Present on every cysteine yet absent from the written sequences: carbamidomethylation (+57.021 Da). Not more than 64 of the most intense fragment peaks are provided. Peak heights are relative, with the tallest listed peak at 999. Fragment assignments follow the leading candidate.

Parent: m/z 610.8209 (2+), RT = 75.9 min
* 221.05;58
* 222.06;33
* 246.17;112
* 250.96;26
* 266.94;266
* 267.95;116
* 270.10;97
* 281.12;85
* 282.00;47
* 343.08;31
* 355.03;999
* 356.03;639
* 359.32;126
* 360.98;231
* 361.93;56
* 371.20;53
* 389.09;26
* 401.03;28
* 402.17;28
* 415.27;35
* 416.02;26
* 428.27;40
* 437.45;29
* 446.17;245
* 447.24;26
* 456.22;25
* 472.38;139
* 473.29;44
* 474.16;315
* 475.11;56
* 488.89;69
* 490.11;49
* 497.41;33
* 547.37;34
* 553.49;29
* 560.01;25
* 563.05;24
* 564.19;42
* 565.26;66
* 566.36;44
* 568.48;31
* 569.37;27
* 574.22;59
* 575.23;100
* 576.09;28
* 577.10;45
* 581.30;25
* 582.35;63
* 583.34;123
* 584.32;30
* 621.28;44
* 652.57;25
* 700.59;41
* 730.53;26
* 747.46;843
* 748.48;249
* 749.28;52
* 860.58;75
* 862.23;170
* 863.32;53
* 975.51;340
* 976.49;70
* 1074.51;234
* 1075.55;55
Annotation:
246.17: y2
359.32: y3
472.38: y4
747.46: y6
860.58: y7
975.51: y8
360.98: b3
474.16: b4
621.28: b5
749.28: b6
862.23: b7
1074.51: b9
582.35: y5-H2O
583.34: y5-NH3
730.53: y6-NH3
343.08: b3-H2O
456.22: b4-H2O
446.17: a4
361.93: b3 iso1
473.29: y4 iso1
475.11: b4 iso1
584.32: y5-NH3 iso1
748.48: y6 iso1
863.32: b7 iso1
976.49: y8 iso1
1075.55: b9 iso1
Possible peptides:
* (+27.99)-GCDIFQIIVK, probability 90%
Modifications: formylation on the N-terminus
Formula: C55H89N13O16S
Calculated mass: 1219.6271 Da
Bond coverage: 8 of 9
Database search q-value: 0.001
From protein: Flagellar attachment zone protein 1 conserved domain-containing protein (TCDM_05004, V5AZQ0)
Protein positions: 1344-1353

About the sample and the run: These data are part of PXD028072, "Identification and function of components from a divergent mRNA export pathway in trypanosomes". Species sampled: Trypanosoma cruzi Dm28c. Experimental condition: strain: Dm28c; genotype: wild type. Cleaved with trypsin. The instrument used was LTQ Orbitrap XL ETD. Fragment masses are of low resolution, good to about 0.5 m/z.